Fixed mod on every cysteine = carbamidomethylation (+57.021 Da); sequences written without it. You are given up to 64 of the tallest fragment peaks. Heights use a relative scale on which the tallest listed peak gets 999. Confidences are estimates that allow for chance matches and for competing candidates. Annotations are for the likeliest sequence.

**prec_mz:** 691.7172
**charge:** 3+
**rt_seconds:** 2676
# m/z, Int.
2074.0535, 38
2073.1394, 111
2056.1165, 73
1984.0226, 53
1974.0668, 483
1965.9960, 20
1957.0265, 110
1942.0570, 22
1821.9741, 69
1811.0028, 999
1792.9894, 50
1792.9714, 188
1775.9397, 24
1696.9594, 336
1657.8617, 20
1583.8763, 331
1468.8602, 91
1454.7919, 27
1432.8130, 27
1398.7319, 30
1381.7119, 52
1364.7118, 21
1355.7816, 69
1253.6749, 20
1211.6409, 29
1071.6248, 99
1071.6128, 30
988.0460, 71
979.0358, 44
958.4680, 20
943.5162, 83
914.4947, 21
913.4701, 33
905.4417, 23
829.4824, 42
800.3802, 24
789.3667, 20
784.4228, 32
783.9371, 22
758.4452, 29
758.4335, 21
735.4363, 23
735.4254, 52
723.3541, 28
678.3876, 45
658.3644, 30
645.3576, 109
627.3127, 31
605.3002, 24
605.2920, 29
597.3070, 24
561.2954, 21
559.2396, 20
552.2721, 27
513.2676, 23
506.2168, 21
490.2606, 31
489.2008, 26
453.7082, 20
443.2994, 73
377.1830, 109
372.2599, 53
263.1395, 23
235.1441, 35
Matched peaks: a2 235.1441, b2 263.1395, y3 372.2599, b3 377.1830, y4 443.2994, b4 490.2606, b5 605.2920, y6 645.3576, b12^2 658.3644, y13^2 678.3876, y7 758.4452, y15-NH3^2 783.9371, y8 829.4824, y9 943.5162, y18-NH3^2 979.0358, y10 1071.6128, y13 1355.7816, y14 1468.8602, y15 1583.8763, y16 1696.9594, y17-H2O 1792.9894, y17 1811.0028, y18-NH3 1957.0265, y18 1974.0668, p 2073.1394
ID: VYNLDINGLKNALSN[+0.9840]APKK
Estimated probability: 98%
PTMs: deamidation on N15; Theoretical neutral mass: 2072.1266 Da; Error: +1.5 ppm; Measured neutral mass: 2072.130 Da

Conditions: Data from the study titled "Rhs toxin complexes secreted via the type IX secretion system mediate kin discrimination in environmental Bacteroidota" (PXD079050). organism=Chryseobacterium nematophagum. Sample details: material: culture supernatant (secreted proteins); genotype: wild type; time: overnight culture; extract: TCA precipitation. The protease used was trypsin. Measured on timsTOF HT.